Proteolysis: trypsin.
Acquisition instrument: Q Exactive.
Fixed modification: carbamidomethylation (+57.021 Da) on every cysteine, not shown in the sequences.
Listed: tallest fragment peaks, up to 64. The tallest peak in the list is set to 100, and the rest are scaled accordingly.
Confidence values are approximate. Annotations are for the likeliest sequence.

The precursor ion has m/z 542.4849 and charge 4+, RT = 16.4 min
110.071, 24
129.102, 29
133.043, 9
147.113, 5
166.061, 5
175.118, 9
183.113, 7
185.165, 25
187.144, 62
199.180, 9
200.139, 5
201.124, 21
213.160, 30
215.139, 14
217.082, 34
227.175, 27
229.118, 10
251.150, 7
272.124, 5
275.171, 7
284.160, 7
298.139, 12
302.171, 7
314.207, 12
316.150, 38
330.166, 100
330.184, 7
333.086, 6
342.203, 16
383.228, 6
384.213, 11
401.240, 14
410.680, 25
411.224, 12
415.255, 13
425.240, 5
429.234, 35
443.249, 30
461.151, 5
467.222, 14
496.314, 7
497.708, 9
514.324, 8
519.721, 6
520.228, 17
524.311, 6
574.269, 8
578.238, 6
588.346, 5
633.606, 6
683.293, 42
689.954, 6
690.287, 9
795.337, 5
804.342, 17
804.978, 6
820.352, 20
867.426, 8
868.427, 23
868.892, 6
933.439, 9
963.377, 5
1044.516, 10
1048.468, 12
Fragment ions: H immonium = 110.071, a2 = 129.102, C(cam) immonium = 133.043, y1 = 175.118, b3 = 272.124, internal GDC = 333.086, y6²⁺ = 410.680, internal SEDE = 461.151, y7²⁺ = 467.222, y4 = 520.228, y9²⁺ = 574.269, y5 = 683.293, y17³⁺ = 689.954, y17³⁺ 13C = 690.287, y13-H2O²⁺ = 795.337, y13²⁺ = 804.342, y6 = 820.352, y7 = 933.439, y8 = 1048.468
Interpretation: VGDCKSEDEVDIHYCQGR
ID confidence: secure
Modifications: only the fixed ones
Share of listed intensity explained: 28%
Measured neutral mass: 2165.910 Da
Order not shown by the fragments: G2-D3, C4-K5, S6-E9, C15-G17